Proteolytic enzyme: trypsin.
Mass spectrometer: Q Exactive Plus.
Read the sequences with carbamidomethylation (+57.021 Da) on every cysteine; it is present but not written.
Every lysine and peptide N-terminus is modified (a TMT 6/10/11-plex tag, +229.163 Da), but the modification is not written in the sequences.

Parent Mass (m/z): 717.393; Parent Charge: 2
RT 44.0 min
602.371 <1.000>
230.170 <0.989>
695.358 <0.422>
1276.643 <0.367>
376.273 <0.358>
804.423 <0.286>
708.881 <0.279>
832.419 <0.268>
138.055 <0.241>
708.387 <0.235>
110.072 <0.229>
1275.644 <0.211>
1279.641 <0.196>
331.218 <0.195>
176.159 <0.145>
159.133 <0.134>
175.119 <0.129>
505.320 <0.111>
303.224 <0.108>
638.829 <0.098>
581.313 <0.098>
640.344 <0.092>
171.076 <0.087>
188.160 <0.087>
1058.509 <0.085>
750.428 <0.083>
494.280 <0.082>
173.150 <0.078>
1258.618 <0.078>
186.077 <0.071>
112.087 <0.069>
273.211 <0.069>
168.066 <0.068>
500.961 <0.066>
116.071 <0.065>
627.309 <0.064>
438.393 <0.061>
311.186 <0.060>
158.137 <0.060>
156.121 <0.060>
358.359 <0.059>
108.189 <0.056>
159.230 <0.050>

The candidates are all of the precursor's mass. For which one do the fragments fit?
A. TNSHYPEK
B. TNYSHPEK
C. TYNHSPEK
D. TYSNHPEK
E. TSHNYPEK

Choose D, TYSNHPEK. Matching the b and y ions to the spectrum gives 6 for A, 7 for B, 7 for C, 9 for D and 6 for E.

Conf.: 0.99
Marked peaks: 602.371 (y3); 230.170 (intact tag); 695.358 (b4); 376.273 (y1); 804.423 (a5); 708.881 (prec-NH3 2+); 832.419 (b5); 708.387 (prec-H2O 2+); 110.072 (imm. H); 331.218 (b1); 505.320 (y2); 303.224 (a1); 581.313 (b3); 1058.509 (b7); 494.280 (b2)